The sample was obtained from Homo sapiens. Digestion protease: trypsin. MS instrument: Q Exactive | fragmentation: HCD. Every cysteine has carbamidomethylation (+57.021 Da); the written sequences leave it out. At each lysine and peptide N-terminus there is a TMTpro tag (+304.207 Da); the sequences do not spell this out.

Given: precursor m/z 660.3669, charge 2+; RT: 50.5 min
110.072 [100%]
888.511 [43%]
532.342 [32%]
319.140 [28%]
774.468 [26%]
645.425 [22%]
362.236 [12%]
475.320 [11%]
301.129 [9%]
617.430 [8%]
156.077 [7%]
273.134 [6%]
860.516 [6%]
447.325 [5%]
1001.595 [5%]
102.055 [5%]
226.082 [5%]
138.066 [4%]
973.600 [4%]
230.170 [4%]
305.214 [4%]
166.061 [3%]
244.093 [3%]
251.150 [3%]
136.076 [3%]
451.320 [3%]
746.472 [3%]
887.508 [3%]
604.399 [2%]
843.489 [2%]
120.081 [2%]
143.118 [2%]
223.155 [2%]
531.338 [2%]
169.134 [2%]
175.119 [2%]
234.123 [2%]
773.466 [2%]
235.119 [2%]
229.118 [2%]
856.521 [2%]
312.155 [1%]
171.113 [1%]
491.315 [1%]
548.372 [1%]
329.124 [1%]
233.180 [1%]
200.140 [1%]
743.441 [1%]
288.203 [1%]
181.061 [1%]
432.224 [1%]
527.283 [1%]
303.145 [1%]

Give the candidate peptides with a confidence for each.
GIGIENIHY
Estimated confidence: very strong

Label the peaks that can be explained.
imm E at 102.055, imm H at 110.072, imm Y at 136.076, int(IG-CO) at 143.118, int(IG) at 171.113, int(IH-CO) at 223.155, int(EN-H2O) at 226.082, int(EN) at 244.093, int(IH) at 251.150, y2-H2O at 301.129, cleaved tag at 305.214, y2 at 319.140, b1 at 362.236, y3 at 432.224, a2 at 447.325, b2 at 475.320, b3 at 532.342, a4 at 617.430, b4 at 645.425, a5 at 746.472, b5 at 774.468, a6 at 860.516, b6 at 888.511, a7 at 973.600, b7 at 1001.595